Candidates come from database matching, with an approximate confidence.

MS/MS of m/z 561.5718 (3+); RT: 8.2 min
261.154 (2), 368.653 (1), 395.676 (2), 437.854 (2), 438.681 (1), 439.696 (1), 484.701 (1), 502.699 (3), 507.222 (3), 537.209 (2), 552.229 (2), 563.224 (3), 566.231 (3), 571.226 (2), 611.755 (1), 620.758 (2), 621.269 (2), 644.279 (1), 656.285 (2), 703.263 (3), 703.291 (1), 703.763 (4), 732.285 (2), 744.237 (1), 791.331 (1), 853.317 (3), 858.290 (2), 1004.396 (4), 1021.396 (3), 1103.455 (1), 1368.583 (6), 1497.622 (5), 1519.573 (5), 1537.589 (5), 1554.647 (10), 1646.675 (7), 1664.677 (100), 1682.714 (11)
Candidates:
1. QGEGAHVEC[+57.0215]AHMDGGK	99%
Modifications: carbamidomethylation on C9 | Chemical formula: C66H103N23O25S2 | Precursor error: -0.1 ppm | Explained intensity: 34% | Cleavages seen: 11 of 15 | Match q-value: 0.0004 | Order taken from the database: E8-C9, M12-D13, G14-K16
What each peak is: y3 +GGK at 261.154; y5 +MD at 507.222; y6 +H at 644.279; y9 +EC[+57.0215]A at 1004.396; y9++ at 502.699; y10 +V at 1103.455; y10++ at 552.229; y11++ +H at 620.758; y12++ +A at 656.285; y13 +G at 1368.583; y14 +E at 1497.622; y15 +G at 1554.647; b9++ at 484.701; y11-H2O++ at 611.755; y15-NH3 at 1537.589; b6-NH3 at 563.224; b8-NH3 at 791.331; b8-H2O++ at 395.676; b10-H2O at 1021.396; b13-NH3++ at 703.263; b15-NH3 at 1519.573; b13-NH3++ iso1 at 703.763

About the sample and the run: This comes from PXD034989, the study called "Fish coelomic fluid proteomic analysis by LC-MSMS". Sample details: organism: Oncorhynchus mykiss. Protein cleavage by trypsin. The spectra were recorded on timsTOF Pro.